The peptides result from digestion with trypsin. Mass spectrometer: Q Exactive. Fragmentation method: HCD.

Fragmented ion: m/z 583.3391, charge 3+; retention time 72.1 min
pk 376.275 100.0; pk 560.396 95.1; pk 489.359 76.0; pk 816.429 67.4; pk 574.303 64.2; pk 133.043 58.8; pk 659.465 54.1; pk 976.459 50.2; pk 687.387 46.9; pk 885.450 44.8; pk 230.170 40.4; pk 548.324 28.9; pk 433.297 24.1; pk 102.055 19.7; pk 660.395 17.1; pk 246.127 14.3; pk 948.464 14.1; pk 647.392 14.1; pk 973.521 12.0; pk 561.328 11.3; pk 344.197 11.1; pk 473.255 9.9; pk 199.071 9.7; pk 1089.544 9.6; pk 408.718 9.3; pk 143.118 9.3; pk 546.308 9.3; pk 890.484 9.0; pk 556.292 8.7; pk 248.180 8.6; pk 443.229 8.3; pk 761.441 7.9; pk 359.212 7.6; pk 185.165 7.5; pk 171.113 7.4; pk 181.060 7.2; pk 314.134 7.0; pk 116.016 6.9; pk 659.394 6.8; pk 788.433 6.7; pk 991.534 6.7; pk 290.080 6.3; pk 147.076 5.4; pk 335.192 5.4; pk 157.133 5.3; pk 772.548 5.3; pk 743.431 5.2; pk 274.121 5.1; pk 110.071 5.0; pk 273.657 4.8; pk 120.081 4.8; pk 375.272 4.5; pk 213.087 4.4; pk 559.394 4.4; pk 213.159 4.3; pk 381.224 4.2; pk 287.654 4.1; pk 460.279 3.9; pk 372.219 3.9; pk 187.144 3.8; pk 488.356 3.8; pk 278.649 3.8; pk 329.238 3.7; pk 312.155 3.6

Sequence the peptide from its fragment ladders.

At charge 3+, a precursor m/z of 583.3391 gives a neutral mass of 1746.995 Da.

With water plus a proton (19.018) as the starting point, the y ladder from the C-terminus reads:
y1 376.275: +357.257 = K(+229.16)
y2 489.359: +113.084 = L/I
y3 560.396: +71.037 = A
y4 659.465: +99.069 = V
y5 772.548: +113.083 = L/I
Intact peptide (MH+) less the final y ion: 975.45 = residues left unassigned

From a start of one proton (1.007), the b ions read from the N-terminal end:
b1 359.212: +358.205 = E with the terminal +229.16
b2 473.255: +114.043 = N
b3 574.303: +101.048 = T
b4 687.387: +113.084 = L/I
b5 816.429: +129.042 = E
b6 976.459: +160.030 = C(+57.02)
b7 1089.544: +113.085 = L/I

Peptide: (tmt)-ENTLEC(cam)IVAIK(tmt) | calculated mass: 1746.996 Da. Telling L from I takes more than these masses.

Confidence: 0.99
Assignments: y1+ = 376.28, y2+ = 489.36, y3+ = 560.40, y4+ = 659.47, y5+ = 772.55, b1+ = 359.21, b2+ = 473.26, b3+ = 574.30, b4+ = 687.39, b5+ = 816.43, b6+ = 976.46, b7+ = 1089.54, b3-H2O+ = 556.29, a3+ = 546.31, a4+ = 659.39, a5+ = 788.43, a6+ = 948.46, internal-VA-CO = 143.12, internal-VA = 171.11, internal-IV-CO = 185.17, internal-IV = 213.16, internal-C(cam)I-CO = 246.13, internal-C(cam)I = 274.12, internal-EC(cam) = 290.08, imm(E) = 102.06, imm(C(cam)) = 133.04, whole tag = 230.17